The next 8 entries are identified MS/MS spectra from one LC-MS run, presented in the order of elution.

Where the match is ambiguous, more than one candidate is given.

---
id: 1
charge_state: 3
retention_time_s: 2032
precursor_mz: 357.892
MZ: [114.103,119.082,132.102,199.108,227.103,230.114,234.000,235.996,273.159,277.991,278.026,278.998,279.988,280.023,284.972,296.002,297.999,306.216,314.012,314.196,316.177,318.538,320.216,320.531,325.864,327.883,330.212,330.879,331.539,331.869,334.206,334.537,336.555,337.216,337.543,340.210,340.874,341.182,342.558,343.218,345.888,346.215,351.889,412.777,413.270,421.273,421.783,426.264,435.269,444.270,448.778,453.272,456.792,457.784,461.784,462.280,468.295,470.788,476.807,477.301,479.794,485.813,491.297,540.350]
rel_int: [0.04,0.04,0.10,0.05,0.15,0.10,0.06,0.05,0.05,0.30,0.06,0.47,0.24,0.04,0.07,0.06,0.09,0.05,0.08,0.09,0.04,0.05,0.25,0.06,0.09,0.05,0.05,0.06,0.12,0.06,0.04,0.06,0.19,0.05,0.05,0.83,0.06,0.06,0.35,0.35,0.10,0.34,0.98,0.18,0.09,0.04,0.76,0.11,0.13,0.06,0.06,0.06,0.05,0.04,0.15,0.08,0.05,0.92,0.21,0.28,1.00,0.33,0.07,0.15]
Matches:
1) TQNKRKIAL, 95%
Matched intensity: 36%; Species: Homo sapiens
What each peak is:
y1 +L	132.102
y7^2	421.783
y8^2 +Q	485.813
b2 +TQ	230.114
b7^2	435.269
b8^2 +A	470.788
y7-NH3^2	413.270
y8-NH3^2	477.301
b7-H2O^2	426.264
b8-H2O^2	461.784
b8-NH3^2	462.280
parent-H2O^3	351.889

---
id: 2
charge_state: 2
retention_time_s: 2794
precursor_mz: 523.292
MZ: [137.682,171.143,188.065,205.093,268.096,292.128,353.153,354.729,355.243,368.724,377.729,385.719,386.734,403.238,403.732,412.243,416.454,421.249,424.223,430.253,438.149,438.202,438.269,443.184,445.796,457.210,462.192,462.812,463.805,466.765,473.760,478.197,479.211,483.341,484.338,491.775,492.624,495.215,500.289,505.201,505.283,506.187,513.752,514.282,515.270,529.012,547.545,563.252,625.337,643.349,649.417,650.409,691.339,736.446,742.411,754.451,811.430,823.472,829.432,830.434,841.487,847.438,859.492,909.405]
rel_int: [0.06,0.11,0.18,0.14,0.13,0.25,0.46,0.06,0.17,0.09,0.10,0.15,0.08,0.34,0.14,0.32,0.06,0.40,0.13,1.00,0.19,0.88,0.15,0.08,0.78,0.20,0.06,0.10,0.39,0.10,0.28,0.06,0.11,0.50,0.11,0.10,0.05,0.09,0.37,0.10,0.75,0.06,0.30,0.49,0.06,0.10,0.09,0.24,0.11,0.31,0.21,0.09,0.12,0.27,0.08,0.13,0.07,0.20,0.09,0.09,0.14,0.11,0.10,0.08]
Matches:
1) VVRKPSSSW, 99%
Matched intensity: 32%; Species: Homo sapiens
What each peak is:
y2 +SW	292.128
y5 +PSS	563.252
y6 +K	691.339
y7 +R	847.438
y7^2	424.223
y8^2 +V	473.760
b3 +VVR	355.243
b4 +K	483.341
b7 +PSS	754.451
b7^2	377.729
b8 +S	841.487
b8^2	421.249
y7-H2O	829.432
b6-H2O	649.417
b6-NH3	650.409
b7-H2O	736.446
b7-H2O^2	368.724
b8-H2O	823.472
b8-H2O^2	412.243
parent-H2O^2	514.282

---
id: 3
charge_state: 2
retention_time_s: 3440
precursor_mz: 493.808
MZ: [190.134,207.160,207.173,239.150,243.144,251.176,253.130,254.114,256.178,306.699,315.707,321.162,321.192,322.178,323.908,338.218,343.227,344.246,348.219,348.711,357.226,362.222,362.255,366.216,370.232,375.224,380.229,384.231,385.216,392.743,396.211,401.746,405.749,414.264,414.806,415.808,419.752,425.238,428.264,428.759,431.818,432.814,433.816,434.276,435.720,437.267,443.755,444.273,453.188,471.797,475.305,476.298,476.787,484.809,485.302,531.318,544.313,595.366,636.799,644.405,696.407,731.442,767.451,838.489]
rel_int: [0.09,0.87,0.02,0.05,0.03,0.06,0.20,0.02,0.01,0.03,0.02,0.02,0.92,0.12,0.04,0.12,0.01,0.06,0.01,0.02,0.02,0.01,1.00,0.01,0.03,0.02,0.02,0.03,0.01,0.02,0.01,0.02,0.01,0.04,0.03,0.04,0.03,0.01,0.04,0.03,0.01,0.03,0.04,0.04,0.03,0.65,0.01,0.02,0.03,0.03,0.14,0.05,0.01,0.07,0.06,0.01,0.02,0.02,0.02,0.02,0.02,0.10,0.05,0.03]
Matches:
1) VRSLRTAAL, 90%
Matched intensity: 12%; Species: Homo sapiens
What each peak is:
y4	375.224
y5 +R	531.318
y6 +L	644.405
y7 +S	731.442
y8^2 +R	444.273
b2 +VR	256.178
b5^2 +SLR	306.699
b6^2 +T	357.226
b7^2 +A	392.743
b8^2 +A	428.264
b2-NH3	239.150
b5-NH3	595.366
b6-NH3	696.407
b6-H2O^2	348.219
b6-NH3^2	348.711
b7-NH3	767.451
b7-NH3^2	384.231
b8-NH3	838.489
b8-NH3^2	419.752
parent-H2O^2	484.809
parent-NH3^2	485.302

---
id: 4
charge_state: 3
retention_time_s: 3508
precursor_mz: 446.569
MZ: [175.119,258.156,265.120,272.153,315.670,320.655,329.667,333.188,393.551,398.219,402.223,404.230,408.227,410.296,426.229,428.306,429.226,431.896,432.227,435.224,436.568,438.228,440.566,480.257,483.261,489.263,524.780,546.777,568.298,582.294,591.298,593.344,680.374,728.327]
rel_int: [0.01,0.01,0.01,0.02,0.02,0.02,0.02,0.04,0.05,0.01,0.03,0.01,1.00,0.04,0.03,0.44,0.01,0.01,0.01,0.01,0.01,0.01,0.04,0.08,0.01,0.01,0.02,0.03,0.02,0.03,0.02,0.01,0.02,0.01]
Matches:
1) DTRRESLFSAR, 90%
Matched intensity: 61%; Species: Homo sapiens
What each peak is:
y1 +R	175.119
y3 +SA	333.188
y4 +F	480.257
y5 +L	593.344
y6 +S	680.374
y8^2 +RE	483.261
y10^3 +TR	408.227
b5^2	329.667
b9^2	546.777
b10^2 +A	582.294
b6-NH3	728.327
parent-H2O^3	440.566

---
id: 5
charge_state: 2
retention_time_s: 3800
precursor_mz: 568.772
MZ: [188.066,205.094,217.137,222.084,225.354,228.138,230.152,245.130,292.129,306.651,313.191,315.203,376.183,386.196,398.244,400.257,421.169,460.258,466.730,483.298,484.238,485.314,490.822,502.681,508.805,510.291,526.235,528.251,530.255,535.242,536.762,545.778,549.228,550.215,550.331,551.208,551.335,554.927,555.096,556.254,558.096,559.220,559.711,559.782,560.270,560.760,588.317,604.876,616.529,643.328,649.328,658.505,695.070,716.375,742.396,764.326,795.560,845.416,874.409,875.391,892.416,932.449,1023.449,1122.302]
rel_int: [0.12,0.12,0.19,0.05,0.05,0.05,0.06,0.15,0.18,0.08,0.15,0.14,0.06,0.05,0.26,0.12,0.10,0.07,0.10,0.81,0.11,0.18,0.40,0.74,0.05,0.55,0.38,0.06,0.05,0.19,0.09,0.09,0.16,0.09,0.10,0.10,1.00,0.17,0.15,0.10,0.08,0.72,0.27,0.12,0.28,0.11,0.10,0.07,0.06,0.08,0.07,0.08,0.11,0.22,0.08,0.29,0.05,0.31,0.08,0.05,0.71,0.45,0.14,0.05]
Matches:
1) IMKSQQESW, 99%
Matched intensity: 30%; Species: Homo sapiens
What each peak is:
y1 +W	205.094
y2 +S	292.129
y3 +E	421.169
y4 +Q	549.228
y6 +SQ	764.326
y7 +K	892.416
y8 +M	1023.449
b2 +IM	245.130
b4 +KS	460.258
b5 +Q	588.317
b6 +Q	716.375
b7 +E	845.416
b8 +S	932.449
b8^2	466.730
y7-H2O	874.409
y7-NH3	875.391
a2	217.137
parent-NH3^2	560.270

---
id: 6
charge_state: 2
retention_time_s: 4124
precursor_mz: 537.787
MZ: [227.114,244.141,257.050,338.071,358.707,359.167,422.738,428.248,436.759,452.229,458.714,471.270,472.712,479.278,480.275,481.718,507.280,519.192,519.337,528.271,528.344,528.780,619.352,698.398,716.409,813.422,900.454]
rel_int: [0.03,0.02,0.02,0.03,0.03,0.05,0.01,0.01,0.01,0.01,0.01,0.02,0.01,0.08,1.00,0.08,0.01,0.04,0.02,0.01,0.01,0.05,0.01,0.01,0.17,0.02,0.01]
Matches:
1) DSRPPFLSR, 99%
Matched intensity: 80%; Species: Homo sapiens
What each peak is:
y5	619.352
y6 +P	716.409
y6^2	358.707
y7^2 +R	436.759
y8^2 +S	480.275
b3 +DSR	359.167
b7	813.422
b8 +S	900.454
y2-H2O	244.141
y6-H2O	698.398
y7-NH3^2	428.248
y8-H2O^2	471.270
parent-H2O^2	528.780

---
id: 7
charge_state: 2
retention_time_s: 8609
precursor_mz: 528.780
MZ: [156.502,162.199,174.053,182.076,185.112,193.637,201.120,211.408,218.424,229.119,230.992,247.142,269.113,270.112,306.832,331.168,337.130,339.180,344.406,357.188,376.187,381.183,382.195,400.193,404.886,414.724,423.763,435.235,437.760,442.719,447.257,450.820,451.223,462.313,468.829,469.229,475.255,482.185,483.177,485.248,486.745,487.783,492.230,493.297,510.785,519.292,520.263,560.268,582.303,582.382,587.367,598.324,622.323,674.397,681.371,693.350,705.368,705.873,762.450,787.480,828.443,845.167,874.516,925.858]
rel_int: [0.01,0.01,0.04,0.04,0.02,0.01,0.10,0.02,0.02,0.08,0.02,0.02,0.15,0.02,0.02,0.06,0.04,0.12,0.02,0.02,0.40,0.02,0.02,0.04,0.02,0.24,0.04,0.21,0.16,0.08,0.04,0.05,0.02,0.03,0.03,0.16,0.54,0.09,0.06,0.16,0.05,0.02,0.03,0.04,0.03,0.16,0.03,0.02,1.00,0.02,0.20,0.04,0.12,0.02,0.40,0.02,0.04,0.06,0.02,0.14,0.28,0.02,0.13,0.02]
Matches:
1) DLFVFPYR, 95%
Matched intensity: 55%
What each peak is:
y3 +PYR	435.235
y4 +F	582.303
y5 +V	681.371
y6 +F	828.443
y6^2	414.724
b2 +DL	229.119
b3 +F	376.187
b4 +V	475.255
b5 +F	622.323
a4	447.257
parent-NH3^2	520.263
int FV	247.142

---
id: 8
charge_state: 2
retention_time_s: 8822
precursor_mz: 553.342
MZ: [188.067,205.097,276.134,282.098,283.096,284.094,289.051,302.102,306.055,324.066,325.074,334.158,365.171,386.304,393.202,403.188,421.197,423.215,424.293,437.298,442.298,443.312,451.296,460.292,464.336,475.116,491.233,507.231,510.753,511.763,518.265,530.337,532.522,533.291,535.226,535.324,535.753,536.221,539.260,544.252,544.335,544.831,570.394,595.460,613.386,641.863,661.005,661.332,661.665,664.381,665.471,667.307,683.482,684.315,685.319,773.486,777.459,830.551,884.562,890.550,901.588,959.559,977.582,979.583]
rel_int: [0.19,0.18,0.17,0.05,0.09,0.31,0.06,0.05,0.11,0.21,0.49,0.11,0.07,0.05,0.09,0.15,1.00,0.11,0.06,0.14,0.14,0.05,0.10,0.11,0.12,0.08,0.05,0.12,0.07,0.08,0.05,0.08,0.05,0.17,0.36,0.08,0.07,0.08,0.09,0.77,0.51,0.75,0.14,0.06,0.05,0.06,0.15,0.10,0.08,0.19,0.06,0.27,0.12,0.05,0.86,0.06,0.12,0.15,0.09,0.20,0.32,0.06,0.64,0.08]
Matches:
1) KSLLKIFAW, 99%
Matched intensity: 35%; Species: Homo sapiens
What each peak is:
y1 +W	205.097
y2 +A	276.134
y5 +KIF	664.381
y6 +L	777.459
y7 +L	890.550
y8 +S	977.582
b4	442.298
b5 +K	570.394
b6 +I	683.482
b7 +F	830.551
b8 +A	901.588
b8^2	451.296
y8-H2O	959.559
b4-H2O	424.293
b6-H2O	665.471
b8-NH3	884.562
parent-H2O^2	544.335
parent-NH3^2	544.831
int KIFA	460.292

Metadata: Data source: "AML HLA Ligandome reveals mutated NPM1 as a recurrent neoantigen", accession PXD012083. The sample originates from Homo sapiens. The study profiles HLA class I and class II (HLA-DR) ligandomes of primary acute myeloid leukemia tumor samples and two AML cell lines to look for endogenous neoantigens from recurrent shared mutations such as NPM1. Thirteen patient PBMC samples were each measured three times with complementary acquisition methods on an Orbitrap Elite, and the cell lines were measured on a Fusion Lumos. Recorded for this sample: material: peripheral blood mononuclear cells; clinical group: acute myeloid leukemia; extract: HLA-bound peptides (immunoprecipitation). Protease treatment was omitted before the peptides were measured. For these spectra the fragmentation method was CID.